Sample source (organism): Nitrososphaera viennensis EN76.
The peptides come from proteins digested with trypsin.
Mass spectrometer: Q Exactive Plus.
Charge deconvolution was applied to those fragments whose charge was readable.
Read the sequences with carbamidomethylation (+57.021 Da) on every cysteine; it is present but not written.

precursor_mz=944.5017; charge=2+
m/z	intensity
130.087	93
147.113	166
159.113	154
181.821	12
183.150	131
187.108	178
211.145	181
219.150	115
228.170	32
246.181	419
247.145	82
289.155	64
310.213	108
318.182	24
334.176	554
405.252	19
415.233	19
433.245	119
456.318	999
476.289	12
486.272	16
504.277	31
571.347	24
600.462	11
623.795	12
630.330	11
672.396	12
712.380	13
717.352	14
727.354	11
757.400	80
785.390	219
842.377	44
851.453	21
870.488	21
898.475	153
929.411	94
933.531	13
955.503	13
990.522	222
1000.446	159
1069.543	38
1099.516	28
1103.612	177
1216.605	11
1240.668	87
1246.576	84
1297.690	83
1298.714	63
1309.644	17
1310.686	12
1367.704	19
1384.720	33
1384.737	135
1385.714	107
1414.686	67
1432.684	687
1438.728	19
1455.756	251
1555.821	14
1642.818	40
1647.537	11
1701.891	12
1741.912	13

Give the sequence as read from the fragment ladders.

From precursor m/z 944.5017 and charge 2+, the neutral mass comes to 1886.989 Da.

y series (read from the C-terminus; start 19.018, water plus a proton):
y1 147.113: +128.095 = K
y2 246.181: +99.068 = V
y4 456.318: +210.137 = a gap, perhaps L/I + P
y5 571.347: +115.029 = D
y6 672.396: +101.049 = T
y(n) 990.522: +318.126 = a stretch of undetermined residues
y(n) 1103.612: +113.090 = L/I
y(n) 1240.668: +137.056 = H
y(n) 1297.690: +57.022 = G
y(n) 1384.720: +87.030 = S
y(n) 1455.756: +71.036 = A
y(n) 1701.891: +246.135 = a gap, perhaps F + V
Step from the final y ion to the whole peptide (MH+): 186.11 = a gap, perhaps S + V

b series, read from the N-terminus, starting from a proton (1.007):
b2 187.108: +186.101 = a gap, perhaps S + V
b3 334.176: +147.068 = F
b4 433.245: +99.069 = V
b5 504.277: +71.032 = A
b(n) 785.390: +281.113 = a stretch of undetermined residues
b(n) 898.475: +113.085 = L/I
b(n) 955.503: +57.028 = G
b(n) 1069.543: +114.040 = N
b(n) 1216.605: +147.062 = F
b(n) 1432.684: +216.079 = a gap, perhaps D + T, or E + S
b(n) 1642.818: +210.134 = a gap, perhaps L/I + P
What is left from the last b ion to MH+ less water: 227.17 = a gap, perhaps K + V

Together the steps give [gap 186.101]FVASGHLGNFTD[gap 210.134]VK, with each open stretch written as its mass. L = Leu or Ile.

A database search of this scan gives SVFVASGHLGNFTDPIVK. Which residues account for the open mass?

SV weighs 186.100, for the gap of 186.101.
PI weighs 210.137, for the gap of 210.134.
The whole peptide comes to 1886.989 Da, against 1886.989 measured.

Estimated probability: 0.99
Assigned peaks:
m/z 147.113: y1
m/z 246.181: y2
m/z 456.318: y4
m/z 571.347: y5
m/z 672.396: y6
m/z 990.522: y9
m/z 1103.612: y10
m/z 1240.668: y11
m/z 1297.690: y12
m/z 1384.720: y13
m/z 1455.756: y14
m/z 1701.891: y16
m/z 851.453: y16++
m/z 187.108: b2
m/z 334.176: b3
m/z 433.245: b4
m/z 504.277: b5
m/z 785.390: b8
m/z 898.475: b9
m/z 955.503: b10
m/z 1069.543: b11
m/z 1216.605: b12
m/z 1432.684: b14
m/z 1642.818: b16
m/z 1741.912: b17
m/z 130.087: y1-NH3
m/z 228.170: y2-H2O
m/z 1367.704: y13-NH3
m/z 1438.728: y14-NH3
m/z 415.233: b4-H2O
m/z 486.272: b5-H2O
m/z 630.330: b7-H2O
m/z 1414.686: b14-H2O
m/z 159.113: a2
m/z 405.252: a4
m/z 476.289: a5
m/z 757.400: a8
m/z 870.488: a9
m/z 183.150: int PI-CO
m/z 211.145: int PI
m/z 219.150: int VF-CO
m/z 247.145: int VF
m/z 310.213: int PIV
m/z 318.182: int FVA